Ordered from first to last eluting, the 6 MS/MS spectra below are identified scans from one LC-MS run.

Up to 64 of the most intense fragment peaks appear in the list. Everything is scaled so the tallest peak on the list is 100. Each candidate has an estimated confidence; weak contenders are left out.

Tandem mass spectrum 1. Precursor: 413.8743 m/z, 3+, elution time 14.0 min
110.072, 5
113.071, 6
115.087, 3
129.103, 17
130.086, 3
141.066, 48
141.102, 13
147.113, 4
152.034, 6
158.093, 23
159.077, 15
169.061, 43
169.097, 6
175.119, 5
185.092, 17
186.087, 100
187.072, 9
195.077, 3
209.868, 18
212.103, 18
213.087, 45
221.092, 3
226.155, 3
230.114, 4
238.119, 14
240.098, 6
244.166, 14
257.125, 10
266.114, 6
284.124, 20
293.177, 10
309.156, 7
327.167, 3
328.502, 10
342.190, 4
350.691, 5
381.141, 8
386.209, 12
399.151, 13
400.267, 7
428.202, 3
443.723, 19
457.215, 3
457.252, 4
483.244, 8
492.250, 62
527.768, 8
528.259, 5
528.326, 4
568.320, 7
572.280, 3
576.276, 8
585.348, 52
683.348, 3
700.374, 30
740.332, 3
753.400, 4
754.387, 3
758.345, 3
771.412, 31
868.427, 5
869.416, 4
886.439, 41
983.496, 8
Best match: ANAPDADGQRPK
Certainty: confident, 99%
Close rivals: none found
Calculated mass: 1238.6004 Da
Identified fragments:
110.072, 5 = unassigned
113.071, 6 = unassigned
115.087, 3 = unassigned
129.103, 17 = y1-H2O
130.086, 3 = y1-NH3
141.066, 48 = unassigned
141.102, 13 = internal-AP-CO
147.113, 4 = y1
152.034, 6 = unassigned
158.093, 23 = a2
159.077, 15 = internal-DA-CO
169.061, 43 = b2-NH3
169.097, 6 = internal-AP
175.119, 5 = unassigned
185.092, 17 = internal-PD-CO
186.087, 100 = b2
187.072, 9 = internal-DA
195.077, 3 = unassigned
209.868, 18 = unassigned
212.103, 18 = unassigned
213.087, 45 = internal-PD
221.092, 3 = unassigned
226.155, 3 = y2-H2O
230.114, 4 = unassigned
238.119, 14 = unassigned
240.098, 6 = b3-NH3
244.166, 14 = y2
257.125, 10 = b3
266.114, 6 = unassigned
284.124, 20 = internal-APD
293.177, 10 = y5++
309.156, 7 = unassigned
327.167, 3 = unassigned
328.502, 10 = y9+++
342.190, 4 = internal-GQR
350.691, 5 = y6++
381.141, 8 = unassigned
386.209, 12 = y7++
399.151, 13 = internal-PDAD
400.267, 7 = y3
428.202, 3 = unassigned
443.723, 19 = y8++
457.215, 3 = internal-DGQR
457.252, 4 = unassigned
483.244, 8 = y9-H2O++
492.250, 62 = y9++
527.768, 8 = y10++
528.259, 5 = unassigned
528.326, 4 = y4
568.320, 7 = y5-NH3
572.280, 3 = unassigned
576.276, 8 = y11-NH3++
585.348, 52 = y5
683.348, 3 = y6-NH3
700.374, 30 = y6
740.332, 3 = unassigned
753.400, 4 = y7-H2O
754.387, 3 = y7-NH3
758.345, 3 = unassigned
771.412, 31 = y7
868.427, 5 = y8-H2O
869.416, 4 = y8-NH3
886.439, 41 = y8
983.496, 8 = y9

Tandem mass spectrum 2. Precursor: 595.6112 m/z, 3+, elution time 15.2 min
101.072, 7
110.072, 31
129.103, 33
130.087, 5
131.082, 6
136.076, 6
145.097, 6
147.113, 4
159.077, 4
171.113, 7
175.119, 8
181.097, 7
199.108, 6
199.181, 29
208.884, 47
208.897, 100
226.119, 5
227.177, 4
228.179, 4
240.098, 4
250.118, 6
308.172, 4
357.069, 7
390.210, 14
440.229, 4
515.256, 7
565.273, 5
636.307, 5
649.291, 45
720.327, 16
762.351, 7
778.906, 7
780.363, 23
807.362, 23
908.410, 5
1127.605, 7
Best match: AVHQEAGSPTSAGSDSQR
Certainty: confident, 99%
Close rivals: none found
Calculated mass: 1783.8085 Da
Identified fragments:
101.072, 7 = imm. Q
110.072, 31 = imm. H
129.103, 33 = unassigned
130.087, 5 = unassigned
131.082, 6 = unassigned
136.076, 6 = unassigned
145.097, 6 = unassigned
147.113, 4 = unassigned
159.077, 4 = unassigned
171.113, 7 = b2
175.119, 8 = y1
181.097, 7 = unassigned
199.108, 6 = unassigned
199.181, 29 = unassigned
208.884, 47 = unassigned
208.897, 100 = unassigned
226.119, 5 = unassigned
227.177, 4 = unassigned
228.179, 4 = unassigned
240.098, 4 = unassigned
250.118, 6 = unassigned
308.172, 4 = b3
357.069, 7 = unassigned
390.210, 14 = y3
440.229, 4 = unassigned
515.256, 7 = unassigned
565.273, 5 = b5
636.307, 5 = b6
649.291, 45 = y6
720.327, 16 = y7
762.351, 7 = b8-H2O
778.906, 7 = unassigned
780.363, 23 = b8
807.362, 23 = y8
908.410, 5 = y9
1127.605, 7 = unassigned

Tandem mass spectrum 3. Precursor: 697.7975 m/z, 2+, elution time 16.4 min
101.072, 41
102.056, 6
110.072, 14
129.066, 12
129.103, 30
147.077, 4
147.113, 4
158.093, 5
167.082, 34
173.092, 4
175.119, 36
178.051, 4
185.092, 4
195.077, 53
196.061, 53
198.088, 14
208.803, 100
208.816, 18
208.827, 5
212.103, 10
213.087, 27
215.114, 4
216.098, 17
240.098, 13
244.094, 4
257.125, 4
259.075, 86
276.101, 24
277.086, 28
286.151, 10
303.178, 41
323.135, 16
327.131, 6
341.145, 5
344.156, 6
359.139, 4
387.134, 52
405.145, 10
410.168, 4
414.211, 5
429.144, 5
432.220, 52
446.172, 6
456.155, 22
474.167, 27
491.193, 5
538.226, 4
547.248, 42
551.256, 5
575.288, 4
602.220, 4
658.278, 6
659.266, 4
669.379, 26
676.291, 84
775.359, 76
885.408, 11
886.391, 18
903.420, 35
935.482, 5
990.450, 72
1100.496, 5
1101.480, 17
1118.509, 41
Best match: EM(ox)QSQVEDEQR
Certainty: confident, 99%
Close rivals: none found
Calculated mass: 1393.5780 Da
Identified fragments:
101.072, 41 = imm. Q
102.056, 6 = a1
110.072, 14 = unassigned
129.066, 12 = unassigned
129.103, 30 = unassigned
147.077, 4 = unassigned
147.113, 4 = unassigned
158.093, 5 = y1-NH3
167.082, 34 = unassigned
173.092, 4 = unassigned
175.119, 36 = y1
178.051, 4 = unassigned
185.092, 4 = unassigned
195.077, 53 = unassigned
196.061, 53 = unassigned
198.088, 14 = internal-QS-H2O
208.803, 100 = unassigned
208.816, 18 = unassigned
208.827, 5 = unassigned
212.103, 10 = unassigned
213.087, 27 = b2-CH4SO
215.114, 4 = unassigned
216.098, 17 = internal-QS
240.098, 13 = unassigned
244.094, 4 = unassigned
257.125, 4 = unassigned
259.075, 86 = b2-H2O
276.101, 24 = internal-M(ox)Q
277.086, 28 = b2
286.151, 10 = y2-NH3
303.178, 41 = y2
323.135, 16 = unassigned
327.131, 6 = unassigned
341.145, 5 = b3-CH4SO
344.156, 6 = internal-QSQ
359.139, 4 = unassigned
387.134, 52 = b3-H2O
405.145, 10 = b3
410.168, 4 = unassigned
414.211, 5 = y3-H2O
429.144, 5 = unassigned
432.220, 52 = y3
446.172, 6 = unassigned
456.155, 22 = unassigned
474.167, 27 = b4-H2O
491.193, 5 = internal-M(ox)QSQ
538.226, 4 = unassigned
547.248, 42 = y4
551.256, 5 = unassigned
575.288, 4 = unassigned
602.220, 4 = b5-H2O
658.278, 6 = y5-H2O
659.266, 4 = y5-NH3
669.379, 26 = unassigned
676.291, 84 = y5
775.359, 76 = y6
885.408, 11 = y7-H2O
886.391, 18 = y7-NH3
903.420, 35 = y7
935.482, 5 = unassigned
990.450, 72 = y8
1100.496, 5 = y9-H2O
1101.480, 17 = y9-NH3
1118.509, 41 = y9

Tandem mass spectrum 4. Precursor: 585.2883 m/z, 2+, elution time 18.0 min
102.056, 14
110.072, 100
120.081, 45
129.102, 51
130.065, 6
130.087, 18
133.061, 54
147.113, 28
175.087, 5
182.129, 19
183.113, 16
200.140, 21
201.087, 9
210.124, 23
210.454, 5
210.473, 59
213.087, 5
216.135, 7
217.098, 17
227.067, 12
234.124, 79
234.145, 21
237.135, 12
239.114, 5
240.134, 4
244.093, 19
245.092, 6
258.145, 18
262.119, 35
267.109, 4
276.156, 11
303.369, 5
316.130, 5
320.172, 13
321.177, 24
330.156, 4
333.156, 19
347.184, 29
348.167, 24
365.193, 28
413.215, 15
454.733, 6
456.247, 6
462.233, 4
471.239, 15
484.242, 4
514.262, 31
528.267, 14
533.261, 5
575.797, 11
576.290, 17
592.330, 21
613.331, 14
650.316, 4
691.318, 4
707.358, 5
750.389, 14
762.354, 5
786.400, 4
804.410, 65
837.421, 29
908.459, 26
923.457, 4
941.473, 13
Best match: NFASHVTHEK
Certainty: confident, 99%
Close rivals: none found
Calculated mass: 1168.5625 Da
Identified fragments:
102.056, 14 = imm. E
110.072, 100 = imm. H
120.081, 45 = imm. F
129.102, 51 = y1-H2O
130.065, 6 = unassigned
130.087, 18 = y1-NH3
133.061, 54 = unassigned
147.113, 28 = y1
175.087, 5 = unassigned
182.129, 19 = unassigned
183.113, 16 = unassigned
200.140, 21 = unassigned
201.087, 9 = unassigned
210.124, 23 = unassigned
210.454, 5 = unassigned
210.473, 59 = unassigned
213.087, 5 = unassigned
216.135, 7 = unassigned
217.098, 17 = unassigned
227.067, 12 = unassigned
234.124, 79 = a2
234.145, 21 = unassigned
237.135, 12 = internal-HV
239.114, 5 = internal-TH
240.134, 4 = unassigned
244.093, 19 = unassigned
245.092, 6 = b2-NH3
258.145, 18 = y2-H2O
262.119, 35 = b2
267.109, 4 = internal-HE
276.156, 11 = y2
303.369, 5 = unassigned
316.130, 5 = b3-NH3
320.172, 13 = unassigned
321.177, 24 = unassigned
330.156, 4 = unassigned
333.156, 19 = b3
347.184, 29 = unassigned
348.167, 24 = unassigned
365.193, 28 = unassigned
413.215, 15 = y3
454.733, 6 = y8++
456.247, 6 = unassigned
462.233, 4 = unassigned
471.239, 15 = unassigned
484.242, 4 = unassigned
514.262, 31 = y4
528.267, 14 = y9++
533.261, 5 = unassigned
575.797, 11 = unassigned
576.290, 17 = unassigned
592.330, 21 = unassigned
613.331, 14 = y5
650.316, 4 = unassigned
691.318, 4 = unassigned
707.358, 5 = unassigned
750.389, 14 = y6
762.354, 5 = unassigned
786.400, 4 = unassigned
804.410, 65 = unassigned
837.421, 29 = y7
908.459, 26 = y8
923.457, 4 = unassigned
941.473, 13 = unassigned
Likely also present: QVHPDTGISSK [z=2] - 234.15 [y2], 321.18 [y3], 365.19 [b3], 592.33 [y6], 707.36 [y7], 804.41 [y8], 941.47 [y9]

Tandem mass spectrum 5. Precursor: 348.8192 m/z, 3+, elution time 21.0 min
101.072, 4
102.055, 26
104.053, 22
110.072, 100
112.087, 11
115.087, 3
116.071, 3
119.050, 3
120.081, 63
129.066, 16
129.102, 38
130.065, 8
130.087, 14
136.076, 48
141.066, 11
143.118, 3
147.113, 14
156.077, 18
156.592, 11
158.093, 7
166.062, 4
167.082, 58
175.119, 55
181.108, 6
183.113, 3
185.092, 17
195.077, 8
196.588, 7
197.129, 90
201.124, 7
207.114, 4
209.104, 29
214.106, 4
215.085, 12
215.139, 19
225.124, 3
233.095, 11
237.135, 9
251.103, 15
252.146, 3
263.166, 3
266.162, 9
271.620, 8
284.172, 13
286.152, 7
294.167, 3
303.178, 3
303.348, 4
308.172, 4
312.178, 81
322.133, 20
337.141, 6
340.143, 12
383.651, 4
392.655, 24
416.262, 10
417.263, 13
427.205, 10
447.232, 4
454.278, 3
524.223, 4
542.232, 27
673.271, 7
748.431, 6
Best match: ELEMDDHR
Certainty: confident, 99%
Close rivals: none found
Calculated mass: 1043.4342 Da
Identified fragments:
101.072, 4 = unassigned
102.055, 26 = a1
104.053, 22 = imm. M
110.072, 100 = imm. H
112.087, 11 = imm. R-NH3
115.087, 3 = unassigned
116.071, 3 = unassigned
119.050, 3 = unassigned
120.081, 63 = unassigned
129.066, 16 = unassigned
129.102, 38 = unassigned
130.065, 8 = unassigned
130.087, 14 = unassigned
136.076, 48 = unassigned
141.066, 11 = unassigned
143.118, 3 = unassigned
147.113, 14 = unassigned
156.077, 18 = unassigned
156.592, 11 = y2++
158.093, 7 = y1-NH3
166.062, 4 = unassigned
167.082, 58 = unassigned
175.119, 55 = y1
181.108, 6 = unassigned
183.113, 3 = unassigned
185.092, 17 = unassigned
195.077, 8 = unassigned
196.588, 7 = unassigned
197.129, 90 = unassigned
201.124, 7 = unassigned
207.114, 4 = unassigned
209.104, 29 = unassigned
214.106, 4 = y3++
215.085, 12 = unassigned
215.139, 19 = a2
225.124, 3 = b2-H2O
233.095, 11 = unassigned
237.135, 9 = unassigned
251.103, 15 = unassigned
252.146, 3 = unassigned
263.166, 3 = unassigned
266.162, 9 = unassigned
271.620, 8 = y4++
284.172, 13 = unassigned
286.152, 7 = unassigned
294.167, 3 = y2-H2O
303.178, 3 = unassigned
303.348, 4 = unassigned
308.172, 4 = unassigned
312.178, 81 = y2
322.133, 20 = unassigned
337.141, 6 = y5++
340.143, 12 = unassigned
383.651, 4 = unassigned
392.655, 24 = y6-H2O++
416.262, 10 = unassigned
417.263, 13 = unassigned
427.205, 10 = y3
447.232, 4 = unassigned
454.278, 3 = unassigned
524.223, 4 = y4-H2O
542.232, 27 = y4
673.271, 7 = y5
748.431, 6 = unassigned

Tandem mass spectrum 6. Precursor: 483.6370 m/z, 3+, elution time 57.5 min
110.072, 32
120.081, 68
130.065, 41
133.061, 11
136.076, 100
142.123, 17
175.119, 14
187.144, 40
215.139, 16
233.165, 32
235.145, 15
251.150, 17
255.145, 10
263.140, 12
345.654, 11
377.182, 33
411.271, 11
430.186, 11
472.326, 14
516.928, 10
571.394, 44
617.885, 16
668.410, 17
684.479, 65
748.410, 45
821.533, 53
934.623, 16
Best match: ITGGSVLHLVLALR
Certainty: confident, 99%
Close rivals: none found
Calculated mass: 1447.8875 Da
Identified fragments:
110.072, 32 = imm. H
120.081, 68 = unassigned
130.065, 41 = unassigned
133.061, 11 = unassigned
136.076, 100 = unassigned
142.123, 17 = unassigned
175.119, 14 = y1
187.144, 40 = a2
215.139, 16 = b2
233.165, 32 = unassigned
235.145, 15 = unassigned
251.150, 17 = internal-LH
255.145, 10 = unassigned
263.140, 12 = unassigned
345.654, 11 = unassigned
377.182, 33 = unassigned
411.271, 11 = y7++
430.186, 11 = unassigned
472.326, 14 = y4
516.928, 10 = unassigned
571.394, 44 = y5
617.885, 16 = y12++
668.410, 17 = y13++
684.479, 65 = y6
748.410, 45 = unassigned
821.533, 53 = y7
934.623, 16 = y8

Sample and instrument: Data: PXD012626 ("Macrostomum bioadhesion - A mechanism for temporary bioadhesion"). Derived from Macrostomum lignano. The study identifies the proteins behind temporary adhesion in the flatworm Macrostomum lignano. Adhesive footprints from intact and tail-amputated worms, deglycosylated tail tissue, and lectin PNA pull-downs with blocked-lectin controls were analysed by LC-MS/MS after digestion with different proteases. The sample: strain: DV1; material: tail tissue; extract: deglycosylated. Enzyme used for proteolysis: trypsin. Instrument = Q Exactive; fragmentation = HCD.